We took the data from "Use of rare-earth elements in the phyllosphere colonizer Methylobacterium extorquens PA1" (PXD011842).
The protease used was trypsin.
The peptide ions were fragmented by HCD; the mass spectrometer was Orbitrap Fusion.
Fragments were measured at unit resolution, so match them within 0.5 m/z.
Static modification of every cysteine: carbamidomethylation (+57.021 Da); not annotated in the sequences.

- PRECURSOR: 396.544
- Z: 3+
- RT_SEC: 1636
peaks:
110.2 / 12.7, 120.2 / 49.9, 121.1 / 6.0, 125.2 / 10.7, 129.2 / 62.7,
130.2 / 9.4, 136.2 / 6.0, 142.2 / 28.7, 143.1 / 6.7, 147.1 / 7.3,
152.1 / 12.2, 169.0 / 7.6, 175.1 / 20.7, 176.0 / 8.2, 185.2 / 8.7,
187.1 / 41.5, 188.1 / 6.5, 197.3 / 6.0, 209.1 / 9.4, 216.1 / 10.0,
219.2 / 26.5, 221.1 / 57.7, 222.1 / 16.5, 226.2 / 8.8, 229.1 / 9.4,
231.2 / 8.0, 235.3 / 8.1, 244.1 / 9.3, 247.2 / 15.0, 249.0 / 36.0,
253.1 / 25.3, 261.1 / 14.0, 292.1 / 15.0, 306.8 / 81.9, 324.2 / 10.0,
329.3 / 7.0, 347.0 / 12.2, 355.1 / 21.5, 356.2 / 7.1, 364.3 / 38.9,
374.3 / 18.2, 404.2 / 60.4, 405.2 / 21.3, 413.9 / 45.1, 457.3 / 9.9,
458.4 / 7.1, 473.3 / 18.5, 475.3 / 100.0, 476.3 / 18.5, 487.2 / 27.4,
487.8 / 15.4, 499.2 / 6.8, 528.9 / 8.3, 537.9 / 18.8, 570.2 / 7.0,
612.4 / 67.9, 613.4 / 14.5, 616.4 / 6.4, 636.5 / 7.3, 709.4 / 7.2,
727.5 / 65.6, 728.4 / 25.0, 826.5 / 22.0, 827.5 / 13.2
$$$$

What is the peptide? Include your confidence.
ITFVDHAGTAR
How sure: confident, 99%

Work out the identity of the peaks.
imm. H at 110.2 | imm. F at 120.2 | y1 at 175.1 | a2 at 187.1 | b4^2 at 231.2 | y6^2 at 306.8 | y3-H2O at 329.3 | y7^2 at 364.3 | y4 at 404.2 | y4 isotope at 405.2 | y8^2 at 413.9 | y5-H2O at 457.3 | y5 at 475.3 | y5 isotope at 476.3 | y9^2 at 487.2 | y10^2 at 537.9 | y6 at 612.4 | y6 isotope at 613.4 | y7-H2O at 709.4 | y7 at 727.5 | y7 isotope at 728.4 | y8 at 826.5 | y8 isotope at 827.5

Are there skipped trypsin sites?
No missed sites.

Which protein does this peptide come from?
Ferredoxin (BK022_17250, A0A1S1P332), residues 4 to 14.